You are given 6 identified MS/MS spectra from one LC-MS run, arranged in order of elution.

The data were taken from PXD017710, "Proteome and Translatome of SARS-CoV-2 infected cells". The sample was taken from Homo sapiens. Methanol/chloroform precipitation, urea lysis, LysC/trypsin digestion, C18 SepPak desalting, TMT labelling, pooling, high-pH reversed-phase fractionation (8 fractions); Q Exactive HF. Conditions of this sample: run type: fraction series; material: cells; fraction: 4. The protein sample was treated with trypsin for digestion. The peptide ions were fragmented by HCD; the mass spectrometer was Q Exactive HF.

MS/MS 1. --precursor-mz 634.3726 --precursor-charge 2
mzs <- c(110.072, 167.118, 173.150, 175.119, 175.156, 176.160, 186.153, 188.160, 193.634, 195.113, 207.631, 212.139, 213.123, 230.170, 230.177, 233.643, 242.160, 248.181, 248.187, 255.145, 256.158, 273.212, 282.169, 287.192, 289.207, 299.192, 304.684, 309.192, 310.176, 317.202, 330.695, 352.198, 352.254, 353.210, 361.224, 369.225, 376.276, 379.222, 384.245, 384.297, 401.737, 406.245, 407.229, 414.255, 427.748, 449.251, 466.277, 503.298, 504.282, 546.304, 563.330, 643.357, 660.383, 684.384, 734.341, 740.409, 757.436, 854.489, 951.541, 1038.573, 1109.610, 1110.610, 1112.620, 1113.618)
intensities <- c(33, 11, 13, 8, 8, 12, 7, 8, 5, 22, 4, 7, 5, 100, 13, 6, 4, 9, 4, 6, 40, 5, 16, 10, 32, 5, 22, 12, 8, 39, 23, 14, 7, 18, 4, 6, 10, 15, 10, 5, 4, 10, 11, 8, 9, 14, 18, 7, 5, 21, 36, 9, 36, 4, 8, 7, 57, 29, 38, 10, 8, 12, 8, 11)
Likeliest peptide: [TMT6plex]-SPPPPPPPPR [0.99]
Ions assigned:
internal PP-CO 167.118
y1 175.119
internal PP 195.113
tag ion 230.170
y2-NH3 255.145
y5^2 282.169
a1 289.207
b1 317.202
y6^2 330.695
y3-NH3 352.198
y3 369.225
y7^2 379.222
b2 414.255
y8^2 427.748
y4-NH3 449.251
y4 466.277
y5-NH3 546.304
y5 563.330
y6-NH3 643.357
y6 660.383
y7-NH3 740.409
y7 757.436
y8 854.489
y9 951.541

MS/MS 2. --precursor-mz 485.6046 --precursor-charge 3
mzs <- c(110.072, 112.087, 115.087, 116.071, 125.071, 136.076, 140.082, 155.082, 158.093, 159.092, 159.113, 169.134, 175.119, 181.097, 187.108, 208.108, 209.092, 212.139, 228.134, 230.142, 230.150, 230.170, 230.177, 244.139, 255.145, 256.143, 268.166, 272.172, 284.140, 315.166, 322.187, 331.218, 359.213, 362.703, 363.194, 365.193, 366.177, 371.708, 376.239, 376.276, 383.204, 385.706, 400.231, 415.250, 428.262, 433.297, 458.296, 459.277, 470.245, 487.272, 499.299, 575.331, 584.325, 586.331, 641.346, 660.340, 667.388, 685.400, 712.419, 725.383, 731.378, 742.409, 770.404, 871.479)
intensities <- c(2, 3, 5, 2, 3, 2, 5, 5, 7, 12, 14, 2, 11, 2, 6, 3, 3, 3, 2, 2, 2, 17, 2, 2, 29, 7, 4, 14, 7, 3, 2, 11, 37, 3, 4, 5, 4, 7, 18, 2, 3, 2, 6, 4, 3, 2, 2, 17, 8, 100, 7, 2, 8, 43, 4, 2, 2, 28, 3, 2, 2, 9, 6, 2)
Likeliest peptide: [TMT6plex]-EQPWVSVQPR [0.99]
Ions assigned:
Imm-R-NH3 112.087
y1-NH3 158.093
Imm-W 159.092
internal VS-CO 159.113
y1 175.119
internal VS 187.108
internal VQ 228.134
tag ion 230.170
y2-NH3 255.145
internal PW-CO 256.143
y2 272.172
internal PW 284.140
internal SVQ 315.166
a1 331.218
b1 359.213
y3-NH3 383.204
y3 400.231
a2 459.277
b2-NH3 470.245
b2 487.272
y4 499.299
b3 584.325
y5 586.331
y6-H2O 667.388
y6 685.400
a4 742.409
b4 770.404
y7 871.479

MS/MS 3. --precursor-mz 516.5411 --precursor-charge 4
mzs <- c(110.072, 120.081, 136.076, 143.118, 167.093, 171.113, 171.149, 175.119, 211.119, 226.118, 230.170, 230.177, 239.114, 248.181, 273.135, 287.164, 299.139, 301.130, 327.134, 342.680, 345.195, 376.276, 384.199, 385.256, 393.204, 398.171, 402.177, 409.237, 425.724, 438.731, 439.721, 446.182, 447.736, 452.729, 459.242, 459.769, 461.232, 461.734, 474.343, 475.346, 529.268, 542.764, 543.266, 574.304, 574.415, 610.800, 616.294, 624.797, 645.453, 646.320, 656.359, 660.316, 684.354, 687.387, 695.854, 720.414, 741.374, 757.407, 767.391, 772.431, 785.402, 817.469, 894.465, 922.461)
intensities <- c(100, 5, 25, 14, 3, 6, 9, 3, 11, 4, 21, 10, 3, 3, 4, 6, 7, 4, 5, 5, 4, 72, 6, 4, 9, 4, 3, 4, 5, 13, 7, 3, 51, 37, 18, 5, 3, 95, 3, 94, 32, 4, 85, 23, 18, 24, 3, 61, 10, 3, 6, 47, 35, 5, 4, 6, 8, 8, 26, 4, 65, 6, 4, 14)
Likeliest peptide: [TMT6plex]-DNPQTHYYAVAVVK[TMT6plex] [0.99]
Ions assigned:
Imm-H 110.072
Imm-Y 136.076
internal AV-CO 143.118
internal AV 171.113
internal TH-CO 211.119
internal PQ 226.118
tag ion 230.170
internal TH 239.114
internal HY-CO 273.135
internal YY-CO 299.139
internal HY 301.130
internal YY 327.134
b1 345.195
y1 376.276
internal YYA 398.171
internal THY 402.177
b6-H2O^2 452.729
b2 459.242
b6^2 461.734
y2 475.346
b7^2 543.266
y3 574.415
b8^2 624.797
y4 645.453
a4 656.359
b9^2 660.316
b4 684.354
a5 757.407
b5-H2O 767.391
b5 785.402
a6 894.465
b6 922.461
Apparently also in the isolation window: [TMT6plex]-AASDIAM[Oxidation]TELPPTHPIR (4+, m/z 517.03): y1 175.119, y3 385.256, b4 574.304, b5 687.387, y6 720.414, y7 817.469

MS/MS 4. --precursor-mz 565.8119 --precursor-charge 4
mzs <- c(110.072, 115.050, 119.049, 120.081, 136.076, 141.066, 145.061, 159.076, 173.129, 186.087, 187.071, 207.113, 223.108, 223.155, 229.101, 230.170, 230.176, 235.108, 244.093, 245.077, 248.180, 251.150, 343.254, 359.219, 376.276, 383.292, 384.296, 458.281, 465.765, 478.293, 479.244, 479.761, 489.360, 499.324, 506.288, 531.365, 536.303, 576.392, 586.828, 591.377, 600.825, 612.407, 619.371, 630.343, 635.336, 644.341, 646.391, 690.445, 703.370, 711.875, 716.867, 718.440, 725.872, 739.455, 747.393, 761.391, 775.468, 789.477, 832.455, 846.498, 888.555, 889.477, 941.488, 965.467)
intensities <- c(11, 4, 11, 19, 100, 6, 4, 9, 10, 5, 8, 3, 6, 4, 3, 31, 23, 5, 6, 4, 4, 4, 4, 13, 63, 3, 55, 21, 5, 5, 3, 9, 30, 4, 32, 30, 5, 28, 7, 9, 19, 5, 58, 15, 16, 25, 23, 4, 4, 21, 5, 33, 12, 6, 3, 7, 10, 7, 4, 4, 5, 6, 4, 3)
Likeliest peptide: [TMT6plex]-IDTRNELESYAYSLK[TMT6plex] [0.99]
Ions assigned:
Imm-Y 136.076
tag ion 230.170
b1 343.254
y1 376.276
b2 458.281
b6^2 479.761
y2 489.360
b7^2 536.303
y3 576.392
b8^2 600.825
b9-H2O^2 635.336
b9^2 644.341
b10-H2O^2 716.867
b10^2 725.872
y4 739.455
b11^2 761.391
b6-NH3 941.488

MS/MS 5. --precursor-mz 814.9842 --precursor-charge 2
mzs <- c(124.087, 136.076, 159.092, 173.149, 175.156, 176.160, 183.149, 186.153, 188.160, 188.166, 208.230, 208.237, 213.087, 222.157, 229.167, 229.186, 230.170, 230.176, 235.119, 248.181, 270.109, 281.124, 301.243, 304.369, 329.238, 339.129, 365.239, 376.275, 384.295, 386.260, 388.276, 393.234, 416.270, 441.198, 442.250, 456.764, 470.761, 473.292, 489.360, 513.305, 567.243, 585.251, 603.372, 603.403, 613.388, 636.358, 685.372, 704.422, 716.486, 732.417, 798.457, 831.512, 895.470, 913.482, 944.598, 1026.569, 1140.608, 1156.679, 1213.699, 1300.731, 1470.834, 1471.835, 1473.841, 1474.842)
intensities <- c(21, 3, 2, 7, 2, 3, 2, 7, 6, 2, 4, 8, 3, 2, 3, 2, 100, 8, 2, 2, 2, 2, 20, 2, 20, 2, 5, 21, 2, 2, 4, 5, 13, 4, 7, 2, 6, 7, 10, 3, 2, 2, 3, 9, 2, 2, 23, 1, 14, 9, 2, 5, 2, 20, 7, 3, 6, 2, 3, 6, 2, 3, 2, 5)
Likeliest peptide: [TMT6plex]-VSGPDLDLNLK[TMT6plex] [0.99]
Ions assigned:
internal PD 213.087
tag ion 230.170
internal GPD 270.109
a1 301.243
b1 329.238
y1 376.275
a2 388.276
b2 416.270
internal PDLD 441.198
b3 473.292
y2 489.360
y3 603.403
b5 685.372
y4 716.486
b6 798.457
y5 831.512
b7-H2O 895.470
b7 913.482
y6 944.598
b8 1026.569
b9 1140.608
y8 1156.679
y9 1213.699
y10 1300.731

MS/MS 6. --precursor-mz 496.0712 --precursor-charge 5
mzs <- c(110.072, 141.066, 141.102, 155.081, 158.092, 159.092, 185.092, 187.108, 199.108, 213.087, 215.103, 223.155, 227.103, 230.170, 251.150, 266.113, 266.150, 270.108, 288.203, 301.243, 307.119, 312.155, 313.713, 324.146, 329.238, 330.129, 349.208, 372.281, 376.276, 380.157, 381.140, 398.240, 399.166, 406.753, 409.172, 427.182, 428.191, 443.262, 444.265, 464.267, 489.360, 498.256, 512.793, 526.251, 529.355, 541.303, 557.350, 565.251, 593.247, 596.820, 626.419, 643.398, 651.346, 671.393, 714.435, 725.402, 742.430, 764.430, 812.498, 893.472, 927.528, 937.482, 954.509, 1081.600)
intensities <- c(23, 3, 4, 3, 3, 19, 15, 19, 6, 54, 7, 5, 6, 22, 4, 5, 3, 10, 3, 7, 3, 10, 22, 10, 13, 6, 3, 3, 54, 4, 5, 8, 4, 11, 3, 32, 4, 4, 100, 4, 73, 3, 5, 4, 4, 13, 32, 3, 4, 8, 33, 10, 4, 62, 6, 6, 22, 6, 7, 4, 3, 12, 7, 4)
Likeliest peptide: [TMT6plex]-VDINAPDVDVQGPDWHLK[TMT6plex] [0.99]
Ions assigned:
Imm-H 110.072
internal GP 155.081
Imm-W 159.092
internal PD-CO 185.092
internal DV-CO 187.108
internal PD 213.087
internal DV 215.103
internal HL-CO 223.155
tag ion 230.170
internal HL 251.150
internal GPD 270.108
a1 301.243
internal PDV 312.155
y3^2 313.713
internal WH 324.146
b1 329.238
internal DVD 330.129
y1 376.276
y4-NH3^2 398.240
internal PDW 399.166
y4^2 406.753
internal PDVD 427.182
b2 444.265
y5^2 464.267
y2 489.360
y6^2 512.793
internal PDVDV 526.251
a3 529.355
y7^2 541.303
b3 557.350
y8-NH3^2 596.820
y3 626.419
a4 643.398
b4 671.393
a5 714.435
b5-NH3 725.402
b5 742.430
y4 812.498
y5 927.528
b7-NH3 937.482
b7 954.509
y7 1081.600